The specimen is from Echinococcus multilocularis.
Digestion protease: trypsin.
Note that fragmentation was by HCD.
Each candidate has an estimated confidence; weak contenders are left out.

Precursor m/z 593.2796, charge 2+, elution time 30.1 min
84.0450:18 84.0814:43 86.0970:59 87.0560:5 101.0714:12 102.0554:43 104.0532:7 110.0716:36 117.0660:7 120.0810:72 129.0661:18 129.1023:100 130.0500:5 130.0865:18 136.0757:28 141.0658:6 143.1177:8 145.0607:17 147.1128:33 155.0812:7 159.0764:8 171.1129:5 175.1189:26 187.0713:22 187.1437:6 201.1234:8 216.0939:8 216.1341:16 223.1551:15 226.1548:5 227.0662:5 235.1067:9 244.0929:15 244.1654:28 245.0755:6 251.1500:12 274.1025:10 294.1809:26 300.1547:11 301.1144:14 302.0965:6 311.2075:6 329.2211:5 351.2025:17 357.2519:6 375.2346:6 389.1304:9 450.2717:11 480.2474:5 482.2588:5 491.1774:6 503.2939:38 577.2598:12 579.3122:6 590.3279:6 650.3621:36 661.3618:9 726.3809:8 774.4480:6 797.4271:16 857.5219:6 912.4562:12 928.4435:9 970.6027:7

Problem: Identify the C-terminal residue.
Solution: R (arginine).

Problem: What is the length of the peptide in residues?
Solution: The peptide is 11 residues long.

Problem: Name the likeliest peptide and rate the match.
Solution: SGEDFFGATVR
Confidence in the match: 99%

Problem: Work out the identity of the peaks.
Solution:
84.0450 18 immonium E-H2O
84.0814 43 ?
86.0970 59 ?
87.0560 5 ?
101.0714 12 ?
102.0554 43 immonium E
104.0532 7 ?
110.0716 36 ?
117.0660 7 a2
120.0810 72 immonium F
129.0661 18 ?
129.1023 100 ?
130.0500 5 ?
130.0865 18 ?
136.0757 28 ?
141.0658 6 ?
143.1177 8 ?
145.0607 17 b2
147.1128 33 ?
155.0812 7 ?
159.0764 8 ?
171.1129 5 ?
175.1189 26 y1
187.0713 22 ?
187.1437 6 ?
201.1234 8 ?
216.0939 8 ?
216.1341 16 ?
223.1551 15 ?
226.1548 5 ?
227.0662 5 ?
235.1067 9 ?
244.0929 15 ?
244.1654 28 ?
245.0755 6 ?
251.1500 12 ?
274.1025 10 b3
294.1809 26 ?
300.1547 11 ?
301.1144 14 ?
302.0965 6 internal GED
311.2075 6 ?
329.2211 5 ?
351.2025 17 ?
357.2519 6 ?
375.2346 6 y3
389.1304 9 b4
450.2717 11 ?
480.2474 5 ?
482.2588 5 ?
491.1774 6 ?
503.2939 38 y5
577.2598 12 ?
579.3122 6 ?
590.3279 6 ?
650.3621 36 y6
661.3618 9 ?
726.3809 8 ?
774.4480 6 ?
797.4271 16 y7
857.5219 6 ?
912.4562 12 y8
928.4435 9 ?
970.6027 7 ?